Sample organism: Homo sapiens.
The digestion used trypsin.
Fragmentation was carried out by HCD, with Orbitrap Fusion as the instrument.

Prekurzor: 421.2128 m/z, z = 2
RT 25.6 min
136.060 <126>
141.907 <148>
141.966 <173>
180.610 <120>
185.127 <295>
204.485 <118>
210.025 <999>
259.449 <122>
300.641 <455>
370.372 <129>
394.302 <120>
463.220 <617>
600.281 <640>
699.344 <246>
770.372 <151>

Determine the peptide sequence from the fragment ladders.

The precursor is at m/z 421.2128, its charge is 2+, and its neutral mass is 840.411 Da.

In the y series, reading runs from the C-terminus and begins at water plus a proton (19.018):
y1 185.127: +166.109 = R(+10.01)
y3 463.220: +278.093 = perhaps D + Y, or F + M, or M + M(+15.99) (order unknown)
y4 600.281: +137.061 = H
y5 699.344: +99.063 = V
y6 770.372: +71.028 = A
End of the y ladder to MH+: 71.05 = A

Combined: AAVH[278.093]R(+10.01). These steps give only the mass of each gap.

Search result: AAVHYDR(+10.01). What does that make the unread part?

Gap 278.093 -> YD (278.090)
The whole peptide comes to 840.412 Da, against 840.411 measured.

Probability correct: 0.99
Peaks accounted for: 185.127 (y1), 300.641 (y4 2+), 463.220 (y3), 600.281 (y4), 699.344 (y5), 770.372 (y6)